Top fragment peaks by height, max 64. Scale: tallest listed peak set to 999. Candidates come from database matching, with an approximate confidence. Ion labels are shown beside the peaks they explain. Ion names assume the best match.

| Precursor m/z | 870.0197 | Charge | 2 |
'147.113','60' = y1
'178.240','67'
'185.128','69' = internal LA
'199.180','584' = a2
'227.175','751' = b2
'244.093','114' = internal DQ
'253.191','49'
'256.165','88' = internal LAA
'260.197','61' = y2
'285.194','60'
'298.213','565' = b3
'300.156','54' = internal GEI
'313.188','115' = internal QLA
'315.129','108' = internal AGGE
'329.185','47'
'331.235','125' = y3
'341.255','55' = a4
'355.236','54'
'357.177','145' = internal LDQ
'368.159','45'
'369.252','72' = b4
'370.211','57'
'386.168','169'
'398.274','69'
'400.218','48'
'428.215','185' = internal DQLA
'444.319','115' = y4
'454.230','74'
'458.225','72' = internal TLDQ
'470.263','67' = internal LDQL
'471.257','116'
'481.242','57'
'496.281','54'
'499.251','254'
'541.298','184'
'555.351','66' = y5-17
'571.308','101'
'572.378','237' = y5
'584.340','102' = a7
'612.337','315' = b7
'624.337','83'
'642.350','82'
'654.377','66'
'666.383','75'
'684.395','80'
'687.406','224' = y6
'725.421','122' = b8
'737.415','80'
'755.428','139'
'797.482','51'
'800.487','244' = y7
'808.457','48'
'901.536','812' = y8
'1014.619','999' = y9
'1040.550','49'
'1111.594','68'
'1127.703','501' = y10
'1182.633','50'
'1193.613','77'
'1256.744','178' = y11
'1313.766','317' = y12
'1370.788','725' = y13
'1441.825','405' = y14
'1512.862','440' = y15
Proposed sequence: ILAAGGEIITLDQLALK
Posterior probability: 99%
Modifications: none; Molecular formula: C79H139N19O24; Calculated mass: 1738.0240 Da; Error: +0.5 ppm; Explained intensity: 79%; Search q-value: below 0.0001; Species: Caenorhabditis elegans; Observed mass: 1738.025 Da

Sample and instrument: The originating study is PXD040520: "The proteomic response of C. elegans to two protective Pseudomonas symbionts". In terms of species, the sample is from Caenorhabditis elegans. Sample conditions: material: whole body; genotype: wild type; treatment: Escherichia coli OP50 (control); time: 12 h post L4 (young adult); medium: peptone-free medium plates. Proteolysis: trypsin. Instrument: Orbitrap Fusion Lumos, HCD.